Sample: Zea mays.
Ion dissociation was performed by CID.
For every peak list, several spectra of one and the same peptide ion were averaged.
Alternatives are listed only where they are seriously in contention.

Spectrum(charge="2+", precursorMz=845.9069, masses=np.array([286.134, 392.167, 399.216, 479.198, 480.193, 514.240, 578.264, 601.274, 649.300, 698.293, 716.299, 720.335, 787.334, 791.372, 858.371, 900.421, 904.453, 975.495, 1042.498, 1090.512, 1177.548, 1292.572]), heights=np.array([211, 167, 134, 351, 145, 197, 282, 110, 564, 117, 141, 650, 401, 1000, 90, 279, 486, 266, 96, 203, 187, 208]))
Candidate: ADVLDSDALAAAVSGC(+57.02)R, 0.99
Elemental formula: C68H115N21O27S; Theoretical neutral mass: 1689.7992 Da; Order not fixed by the main ion series: A1-V3, G15-R17
Ion assignments: 392.167: y3 | 479.198: y4 | 578.264: y5 | 649.300: y6 | 720.335: y7 | 791.372: y8 | 904.453: y9 | 975.495: y10 | 1090.512: y11 | 1177.548: y12 | 1292.572: y13 | 286.134: b3 | 399.216: b4 | 514.240: b5 | 601.274: b6 | 716.299: b7 | 787.334: b8 | 900.421: b9 | 1042.498: b11 | 698.293: b7-H2O | 480.193: y4 13C